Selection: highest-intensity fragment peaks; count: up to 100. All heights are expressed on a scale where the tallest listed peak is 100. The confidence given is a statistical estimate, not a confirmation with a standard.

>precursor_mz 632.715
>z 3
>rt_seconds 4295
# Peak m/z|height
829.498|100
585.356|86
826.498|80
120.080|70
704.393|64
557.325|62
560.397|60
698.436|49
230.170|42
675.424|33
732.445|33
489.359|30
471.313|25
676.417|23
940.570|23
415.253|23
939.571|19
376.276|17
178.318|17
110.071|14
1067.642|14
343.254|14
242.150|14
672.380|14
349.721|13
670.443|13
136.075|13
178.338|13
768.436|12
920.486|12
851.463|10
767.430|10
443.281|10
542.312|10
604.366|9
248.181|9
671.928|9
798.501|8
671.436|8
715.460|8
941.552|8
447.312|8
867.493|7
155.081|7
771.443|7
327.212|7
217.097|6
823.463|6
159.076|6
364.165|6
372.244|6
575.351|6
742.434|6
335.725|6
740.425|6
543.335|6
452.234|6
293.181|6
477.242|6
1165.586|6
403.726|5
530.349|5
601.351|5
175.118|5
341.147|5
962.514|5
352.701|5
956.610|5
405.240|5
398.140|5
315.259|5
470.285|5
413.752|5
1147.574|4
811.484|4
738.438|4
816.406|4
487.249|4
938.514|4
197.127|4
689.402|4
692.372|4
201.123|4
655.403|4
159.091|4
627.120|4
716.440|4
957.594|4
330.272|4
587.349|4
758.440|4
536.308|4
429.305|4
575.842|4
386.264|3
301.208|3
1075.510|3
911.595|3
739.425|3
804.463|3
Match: (tmt)-LQNLQLQPGN(deam)AK(tmt)L [confident]
Calculated mass: 1895.1246 Da | Matched intensity: 47% | Backbone bonds with an ion: 10 of 12 | Protein: Sterol carrier protein 2 (SCP2, P22307) | Protein's organism: Homo sapiens | Neutral mass: 1895.123 Da | Residues whose order the peaks leave open: L6-Q7, K12-L13
Assignments: 155.081 (int. PG) | 230.170 (whole tag) | 242.150 (int. LQ) | 315.259 (a1) | 341.147 (int. PGN(deam)A) | 343.254 (b1) | 415.253 (y6 2+) | 429.305 (int. AK(tmt)) | 471.313 (b2) | 489.359 (y2) | 560.397 (y3) | 585.356 (b3) | 601.351 (int. GN(deam)AK(tmt)) | 670.443 (a4) | 675.424 (y4) | 698.436 (b4) | 732.445 (y5) | 798.501 (a5) | 826.498 (b5) | 829.498 (y6) | 1067.642 (b7)

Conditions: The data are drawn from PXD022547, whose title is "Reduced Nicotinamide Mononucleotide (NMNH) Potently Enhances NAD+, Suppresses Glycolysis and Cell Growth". Species: Homo sapiens. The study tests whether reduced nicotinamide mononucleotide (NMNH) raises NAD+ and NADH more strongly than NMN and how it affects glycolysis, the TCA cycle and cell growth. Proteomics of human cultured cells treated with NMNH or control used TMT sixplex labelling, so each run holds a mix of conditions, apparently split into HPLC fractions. Sample conditions: material: cultured cells. Cleavage enzyme: trypsin. Mass spectrometer: Orbitrap Fusion Lumos. Fragmentation method: HCD.